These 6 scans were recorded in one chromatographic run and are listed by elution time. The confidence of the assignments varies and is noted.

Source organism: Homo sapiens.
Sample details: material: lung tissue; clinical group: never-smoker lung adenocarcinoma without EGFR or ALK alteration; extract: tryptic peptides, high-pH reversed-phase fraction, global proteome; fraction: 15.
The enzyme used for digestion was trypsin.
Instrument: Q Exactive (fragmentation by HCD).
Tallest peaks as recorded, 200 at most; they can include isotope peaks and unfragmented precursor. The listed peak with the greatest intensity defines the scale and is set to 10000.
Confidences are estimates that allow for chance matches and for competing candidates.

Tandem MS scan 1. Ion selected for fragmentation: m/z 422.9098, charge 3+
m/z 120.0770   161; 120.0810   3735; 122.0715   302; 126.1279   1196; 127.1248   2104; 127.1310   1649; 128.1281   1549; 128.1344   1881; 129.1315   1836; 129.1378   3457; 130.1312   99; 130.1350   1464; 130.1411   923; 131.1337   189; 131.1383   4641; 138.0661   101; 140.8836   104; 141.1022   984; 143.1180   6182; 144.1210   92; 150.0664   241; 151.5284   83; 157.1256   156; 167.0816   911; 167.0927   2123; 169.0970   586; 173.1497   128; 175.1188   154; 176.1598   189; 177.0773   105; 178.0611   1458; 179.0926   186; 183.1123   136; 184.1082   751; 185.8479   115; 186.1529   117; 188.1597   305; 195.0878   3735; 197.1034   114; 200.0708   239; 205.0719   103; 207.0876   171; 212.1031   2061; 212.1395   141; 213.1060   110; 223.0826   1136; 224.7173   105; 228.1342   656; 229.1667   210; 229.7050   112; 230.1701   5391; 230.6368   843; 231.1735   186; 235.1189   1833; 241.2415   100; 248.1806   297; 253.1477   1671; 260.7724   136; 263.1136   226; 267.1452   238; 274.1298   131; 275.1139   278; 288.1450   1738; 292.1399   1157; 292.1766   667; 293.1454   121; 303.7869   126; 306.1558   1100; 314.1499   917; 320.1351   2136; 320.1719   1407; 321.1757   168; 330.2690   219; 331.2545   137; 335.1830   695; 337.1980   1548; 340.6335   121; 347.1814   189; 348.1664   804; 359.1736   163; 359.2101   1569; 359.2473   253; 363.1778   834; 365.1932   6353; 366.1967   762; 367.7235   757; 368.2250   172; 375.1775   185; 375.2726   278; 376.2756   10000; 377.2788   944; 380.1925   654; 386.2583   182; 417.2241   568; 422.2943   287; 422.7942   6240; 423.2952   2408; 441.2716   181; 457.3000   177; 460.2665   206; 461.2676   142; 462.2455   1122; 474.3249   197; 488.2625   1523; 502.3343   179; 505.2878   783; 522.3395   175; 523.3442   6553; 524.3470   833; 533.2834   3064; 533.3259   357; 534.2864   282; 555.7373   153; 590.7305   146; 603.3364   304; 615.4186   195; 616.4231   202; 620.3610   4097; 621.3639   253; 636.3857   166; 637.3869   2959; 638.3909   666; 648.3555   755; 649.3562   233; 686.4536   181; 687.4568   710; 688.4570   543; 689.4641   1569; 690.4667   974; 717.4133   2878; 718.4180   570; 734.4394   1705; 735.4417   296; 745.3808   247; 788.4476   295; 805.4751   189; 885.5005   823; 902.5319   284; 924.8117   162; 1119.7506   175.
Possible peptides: no confident match
Measured neutral mass: 1265.708 Da

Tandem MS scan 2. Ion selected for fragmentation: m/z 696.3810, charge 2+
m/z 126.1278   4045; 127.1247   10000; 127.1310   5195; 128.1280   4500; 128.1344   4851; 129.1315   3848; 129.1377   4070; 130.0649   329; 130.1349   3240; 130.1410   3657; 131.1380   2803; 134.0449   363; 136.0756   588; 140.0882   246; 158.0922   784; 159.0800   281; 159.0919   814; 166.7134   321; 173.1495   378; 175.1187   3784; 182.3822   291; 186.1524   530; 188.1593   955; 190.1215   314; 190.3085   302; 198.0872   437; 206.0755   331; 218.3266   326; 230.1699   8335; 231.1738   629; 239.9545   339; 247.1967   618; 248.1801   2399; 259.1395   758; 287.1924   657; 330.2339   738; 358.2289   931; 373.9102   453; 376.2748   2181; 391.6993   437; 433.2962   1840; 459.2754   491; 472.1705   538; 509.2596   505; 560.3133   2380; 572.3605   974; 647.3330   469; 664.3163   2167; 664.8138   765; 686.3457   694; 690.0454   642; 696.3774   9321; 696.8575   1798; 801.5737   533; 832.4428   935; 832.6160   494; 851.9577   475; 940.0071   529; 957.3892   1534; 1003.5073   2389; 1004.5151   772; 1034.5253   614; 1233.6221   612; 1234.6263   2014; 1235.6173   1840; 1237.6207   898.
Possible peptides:
1. [+229.1629]-QTLMENGITR (75%)
2. something unlisted (25%)
Measured neutral mass: 1390.747 Da
What each peak is:
- 175.1187: y1
- 560.3133: y5
- 1034.5253: y9
- 358.2289: b1
- 459.2754: b2
- 572.3605: b3
- 832.4428: b5
- 1003.5073: b7
- 158.0922: y1-NH3
- 259.1395: y2-NH3
- 509.2596: y9-NH3++
- 330.2339: a1
- 696.3774: precursor++
- 230.1699: cleaved tag
- 126.1278: reporter
- 127.1247: reporter
- 127.1310: reporter
- 128.1280: reporter
- 128.1344: reporter
- 129.1315: reporter
- 129.1377: reporter
- 130.1349: reporter
- 130.1410: reporter
- 131.1380: reporter
- 231.1738: cleaved tag isotope
- 1004.5151: b7 isotope

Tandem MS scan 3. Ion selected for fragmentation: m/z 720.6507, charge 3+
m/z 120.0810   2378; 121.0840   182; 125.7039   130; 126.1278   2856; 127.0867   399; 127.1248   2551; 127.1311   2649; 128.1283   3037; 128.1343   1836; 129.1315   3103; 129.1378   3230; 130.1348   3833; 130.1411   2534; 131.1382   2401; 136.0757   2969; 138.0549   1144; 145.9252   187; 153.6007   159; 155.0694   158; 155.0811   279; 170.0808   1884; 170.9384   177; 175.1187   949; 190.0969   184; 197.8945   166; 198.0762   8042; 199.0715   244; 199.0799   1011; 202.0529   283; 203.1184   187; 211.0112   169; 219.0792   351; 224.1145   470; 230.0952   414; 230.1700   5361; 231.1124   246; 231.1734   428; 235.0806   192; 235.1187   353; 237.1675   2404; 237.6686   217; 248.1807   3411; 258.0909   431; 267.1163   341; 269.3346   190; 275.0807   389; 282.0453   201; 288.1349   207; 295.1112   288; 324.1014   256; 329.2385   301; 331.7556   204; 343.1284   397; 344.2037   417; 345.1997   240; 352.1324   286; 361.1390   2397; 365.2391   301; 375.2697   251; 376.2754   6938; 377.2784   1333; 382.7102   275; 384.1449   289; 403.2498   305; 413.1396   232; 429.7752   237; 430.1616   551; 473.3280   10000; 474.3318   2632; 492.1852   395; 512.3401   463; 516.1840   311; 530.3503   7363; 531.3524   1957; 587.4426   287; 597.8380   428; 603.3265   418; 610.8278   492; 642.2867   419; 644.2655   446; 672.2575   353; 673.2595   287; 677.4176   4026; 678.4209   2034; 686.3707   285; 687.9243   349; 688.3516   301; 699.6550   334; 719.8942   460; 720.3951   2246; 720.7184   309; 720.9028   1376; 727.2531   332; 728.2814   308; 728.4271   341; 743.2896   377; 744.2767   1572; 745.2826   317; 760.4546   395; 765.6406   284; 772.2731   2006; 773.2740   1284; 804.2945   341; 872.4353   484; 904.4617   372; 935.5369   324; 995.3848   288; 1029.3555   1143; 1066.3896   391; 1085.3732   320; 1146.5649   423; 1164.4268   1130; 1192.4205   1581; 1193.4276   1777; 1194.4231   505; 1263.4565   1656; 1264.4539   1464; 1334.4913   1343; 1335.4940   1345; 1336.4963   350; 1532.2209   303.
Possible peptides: not identified
Measured neutral mass: 2158.930 Da

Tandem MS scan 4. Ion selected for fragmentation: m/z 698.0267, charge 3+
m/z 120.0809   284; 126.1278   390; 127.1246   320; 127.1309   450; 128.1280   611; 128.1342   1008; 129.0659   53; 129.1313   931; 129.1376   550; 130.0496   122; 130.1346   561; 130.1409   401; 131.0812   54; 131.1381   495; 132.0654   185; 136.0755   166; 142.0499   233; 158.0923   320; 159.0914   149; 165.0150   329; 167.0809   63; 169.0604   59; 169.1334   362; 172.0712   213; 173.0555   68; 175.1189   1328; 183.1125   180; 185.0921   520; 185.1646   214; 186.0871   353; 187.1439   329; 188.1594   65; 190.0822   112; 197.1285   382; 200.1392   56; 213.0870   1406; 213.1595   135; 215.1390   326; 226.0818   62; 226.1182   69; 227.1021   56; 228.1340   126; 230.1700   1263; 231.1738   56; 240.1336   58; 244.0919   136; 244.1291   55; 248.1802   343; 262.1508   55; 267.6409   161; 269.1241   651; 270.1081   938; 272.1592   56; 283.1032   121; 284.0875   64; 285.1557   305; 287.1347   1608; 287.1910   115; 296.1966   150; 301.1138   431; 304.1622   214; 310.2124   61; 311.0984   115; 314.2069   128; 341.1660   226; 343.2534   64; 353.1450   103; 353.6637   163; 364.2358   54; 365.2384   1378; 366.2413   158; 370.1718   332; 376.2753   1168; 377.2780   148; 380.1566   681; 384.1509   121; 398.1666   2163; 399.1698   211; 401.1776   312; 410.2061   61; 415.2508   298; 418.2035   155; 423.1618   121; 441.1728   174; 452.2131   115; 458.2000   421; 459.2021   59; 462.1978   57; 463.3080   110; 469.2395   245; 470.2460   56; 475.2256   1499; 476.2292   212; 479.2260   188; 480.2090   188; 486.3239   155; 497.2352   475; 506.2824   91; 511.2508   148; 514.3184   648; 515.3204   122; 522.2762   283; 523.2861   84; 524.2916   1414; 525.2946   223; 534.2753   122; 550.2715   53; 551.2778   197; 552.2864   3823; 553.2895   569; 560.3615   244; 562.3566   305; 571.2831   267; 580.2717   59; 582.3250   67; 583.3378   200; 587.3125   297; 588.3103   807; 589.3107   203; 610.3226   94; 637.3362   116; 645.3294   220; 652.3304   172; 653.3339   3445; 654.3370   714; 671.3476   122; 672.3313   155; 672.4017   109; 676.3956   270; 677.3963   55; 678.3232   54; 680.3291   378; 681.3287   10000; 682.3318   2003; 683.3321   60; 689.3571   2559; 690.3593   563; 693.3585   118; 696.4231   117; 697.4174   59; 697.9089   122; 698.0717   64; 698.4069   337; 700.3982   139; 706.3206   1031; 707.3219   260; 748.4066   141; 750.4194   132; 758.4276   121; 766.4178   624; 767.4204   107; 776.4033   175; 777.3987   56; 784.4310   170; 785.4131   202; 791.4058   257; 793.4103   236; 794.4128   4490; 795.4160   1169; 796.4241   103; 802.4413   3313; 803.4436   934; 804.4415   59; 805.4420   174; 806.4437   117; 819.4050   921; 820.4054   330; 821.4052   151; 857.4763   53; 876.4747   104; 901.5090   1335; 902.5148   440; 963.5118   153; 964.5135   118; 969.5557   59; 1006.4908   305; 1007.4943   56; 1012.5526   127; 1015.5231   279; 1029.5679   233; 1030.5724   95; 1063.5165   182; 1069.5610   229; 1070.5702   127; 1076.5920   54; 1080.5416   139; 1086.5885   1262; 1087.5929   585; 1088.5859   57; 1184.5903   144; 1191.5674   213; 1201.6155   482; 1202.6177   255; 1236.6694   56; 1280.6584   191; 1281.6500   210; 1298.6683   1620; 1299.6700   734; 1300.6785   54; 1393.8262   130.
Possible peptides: no reliable match
Measured neutral mass: 2091.058 Da

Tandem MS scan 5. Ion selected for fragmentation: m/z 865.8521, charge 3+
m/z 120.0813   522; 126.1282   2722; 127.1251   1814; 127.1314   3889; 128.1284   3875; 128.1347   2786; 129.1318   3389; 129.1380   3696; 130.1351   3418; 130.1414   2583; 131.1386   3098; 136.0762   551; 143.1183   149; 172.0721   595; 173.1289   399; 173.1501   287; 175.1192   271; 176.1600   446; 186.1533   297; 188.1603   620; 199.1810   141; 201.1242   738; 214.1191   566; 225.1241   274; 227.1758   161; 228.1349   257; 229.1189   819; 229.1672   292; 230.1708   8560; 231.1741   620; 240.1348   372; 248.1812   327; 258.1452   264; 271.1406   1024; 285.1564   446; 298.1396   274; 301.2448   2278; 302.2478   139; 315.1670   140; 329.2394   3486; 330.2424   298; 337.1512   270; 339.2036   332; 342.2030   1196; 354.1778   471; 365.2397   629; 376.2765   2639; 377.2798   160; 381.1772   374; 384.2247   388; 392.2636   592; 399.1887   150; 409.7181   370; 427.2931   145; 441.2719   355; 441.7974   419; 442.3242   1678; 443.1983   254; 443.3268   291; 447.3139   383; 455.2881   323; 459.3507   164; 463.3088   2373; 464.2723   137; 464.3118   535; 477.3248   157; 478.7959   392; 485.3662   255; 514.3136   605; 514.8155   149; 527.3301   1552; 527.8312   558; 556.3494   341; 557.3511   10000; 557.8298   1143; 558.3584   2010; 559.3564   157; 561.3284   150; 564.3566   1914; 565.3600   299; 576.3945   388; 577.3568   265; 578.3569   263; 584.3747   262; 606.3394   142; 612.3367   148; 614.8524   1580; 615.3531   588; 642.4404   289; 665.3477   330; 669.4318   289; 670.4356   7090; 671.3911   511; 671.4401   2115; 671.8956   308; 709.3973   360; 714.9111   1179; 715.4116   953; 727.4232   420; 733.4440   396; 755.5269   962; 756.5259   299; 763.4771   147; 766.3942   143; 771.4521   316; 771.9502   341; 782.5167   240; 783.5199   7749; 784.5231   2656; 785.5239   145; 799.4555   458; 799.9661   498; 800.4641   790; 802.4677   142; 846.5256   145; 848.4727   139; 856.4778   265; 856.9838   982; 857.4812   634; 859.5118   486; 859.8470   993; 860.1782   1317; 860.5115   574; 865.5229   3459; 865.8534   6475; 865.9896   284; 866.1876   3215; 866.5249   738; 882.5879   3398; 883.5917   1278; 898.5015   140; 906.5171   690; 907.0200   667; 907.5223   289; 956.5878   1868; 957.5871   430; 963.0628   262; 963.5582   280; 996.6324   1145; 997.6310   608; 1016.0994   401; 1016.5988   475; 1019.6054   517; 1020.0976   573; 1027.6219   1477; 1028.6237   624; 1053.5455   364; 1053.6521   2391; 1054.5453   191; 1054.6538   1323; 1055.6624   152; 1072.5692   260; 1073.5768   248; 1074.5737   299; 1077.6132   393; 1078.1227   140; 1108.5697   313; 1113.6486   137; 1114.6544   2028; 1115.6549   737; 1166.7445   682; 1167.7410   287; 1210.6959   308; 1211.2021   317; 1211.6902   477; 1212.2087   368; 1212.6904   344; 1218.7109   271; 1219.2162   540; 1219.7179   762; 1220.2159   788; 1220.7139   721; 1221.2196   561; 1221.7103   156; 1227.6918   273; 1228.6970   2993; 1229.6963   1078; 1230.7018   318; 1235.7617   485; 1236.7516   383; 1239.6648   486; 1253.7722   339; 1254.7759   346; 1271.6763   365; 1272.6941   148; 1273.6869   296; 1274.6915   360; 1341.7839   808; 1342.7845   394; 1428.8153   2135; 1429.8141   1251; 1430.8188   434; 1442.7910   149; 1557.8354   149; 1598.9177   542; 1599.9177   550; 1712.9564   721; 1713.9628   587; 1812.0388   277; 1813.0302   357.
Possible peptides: not identified
Measured neutral mass: 2594.534 Da

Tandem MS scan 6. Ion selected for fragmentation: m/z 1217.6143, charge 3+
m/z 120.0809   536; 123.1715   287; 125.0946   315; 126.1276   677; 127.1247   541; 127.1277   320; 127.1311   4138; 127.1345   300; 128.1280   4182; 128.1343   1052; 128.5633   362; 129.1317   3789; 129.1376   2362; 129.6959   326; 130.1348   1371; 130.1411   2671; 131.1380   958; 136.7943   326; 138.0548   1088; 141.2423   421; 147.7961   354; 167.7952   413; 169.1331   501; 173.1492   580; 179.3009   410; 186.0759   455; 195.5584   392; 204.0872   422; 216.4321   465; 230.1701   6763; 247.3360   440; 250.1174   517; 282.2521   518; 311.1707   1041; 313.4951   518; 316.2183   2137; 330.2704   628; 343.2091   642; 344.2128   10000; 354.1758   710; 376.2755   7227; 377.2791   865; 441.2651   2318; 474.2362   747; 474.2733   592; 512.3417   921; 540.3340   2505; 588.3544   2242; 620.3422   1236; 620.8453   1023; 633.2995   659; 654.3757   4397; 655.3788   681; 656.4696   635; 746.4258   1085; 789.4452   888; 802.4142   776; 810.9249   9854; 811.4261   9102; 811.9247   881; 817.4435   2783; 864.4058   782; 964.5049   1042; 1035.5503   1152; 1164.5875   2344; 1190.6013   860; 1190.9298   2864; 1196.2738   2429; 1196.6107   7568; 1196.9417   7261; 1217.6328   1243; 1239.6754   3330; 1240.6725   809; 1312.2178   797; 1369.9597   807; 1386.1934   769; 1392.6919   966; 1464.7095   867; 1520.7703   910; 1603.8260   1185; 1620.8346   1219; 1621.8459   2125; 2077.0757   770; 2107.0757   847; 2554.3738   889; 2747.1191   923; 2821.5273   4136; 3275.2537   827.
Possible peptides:
1. [+229.1629]-NPVNYFAEVEQIAFDPSNM[+15.9949]PPGIEASPDK[+229.1629] (90%)
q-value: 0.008
Protein match: Catalase (CAT, P04040)
Protein positions: 321-349
Measured neutral mass: 3649.821 Da
Order taken from the database: V9-E10, I12-M19, P20-E24, A25-S26, P27-D28
What each peak is:
- 376.2755: y1
- 588.3544: y3
- 746.4258: y5
- 1239.6754: y10
- 620.3422: y10++
- 344.2128: b1
- 441.2651: b2
- 540.3340: b3
- 654.3757: b4
- 817.4435: b5
- 964.5049: b6
- 1035.5503: b7
- 1164.5875: b8
- 1392.6919: b10
- 1520.7703: b11
- 474.2733: y2-NH3
- 1620.8346: y14-CH4SO
- 316.2183: a1
- 512.3417: a3
- 789.4452: a5
- 1196.2738: precursor-CH4SO+++
- 311.1707: int(PVN)
- 474.2362: int(PVNY)
- 120.0809: Imm-F
- 230.1701: cleaved tag
- 126.1276: reporter
- 127.1247: reporter
- 127.1277: reporter
- 127.1311: reporter
- 127.1345: reporter
- 128.1280: reporter
- 128.1343: reporter
- 129.1317: reporter
- 129.1376: reporter
- 130.1348: reporter
- 130.1411: reporter
- 131.1380: reporter
- 377.2791: y1 isotope
- 620.8453: y10++ isotope
- 655.3788: b4 isotope
- 1196.6107: precursor-CH4SO+++ isotope
- 1196.9417: precursor-CH4SO+++ 2nd isotope
- 1240.6725: y10 isotope
- 1621.8459: y14-CH4SO isotope